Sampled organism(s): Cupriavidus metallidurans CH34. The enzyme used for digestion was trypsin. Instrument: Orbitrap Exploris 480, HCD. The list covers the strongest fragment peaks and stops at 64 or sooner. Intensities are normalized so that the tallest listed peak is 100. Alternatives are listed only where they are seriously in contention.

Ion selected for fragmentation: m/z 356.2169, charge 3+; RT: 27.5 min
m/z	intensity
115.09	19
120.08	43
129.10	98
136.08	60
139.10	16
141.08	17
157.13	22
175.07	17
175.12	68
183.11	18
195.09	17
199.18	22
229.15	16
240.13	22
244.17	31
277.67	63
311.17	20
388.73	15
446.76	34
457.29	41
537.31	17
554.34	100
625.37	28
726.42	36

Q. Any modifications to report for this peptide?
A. No.

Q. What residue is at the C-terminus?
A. R (arginine).

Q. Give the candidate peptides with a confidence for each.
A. IAGVTAPPGKR (almost certain)

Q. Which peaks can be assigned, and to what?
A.
y5	554.34
y1	175.12
y5 2+	277.67
y4	457.29
y7	726.42
b10 2+	446.76
y6	625.37
a2	157.13
y5-NH3	537.31
y4 2+	229.15

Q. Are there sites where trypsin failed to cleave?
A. Number missed: 1, directly after K10.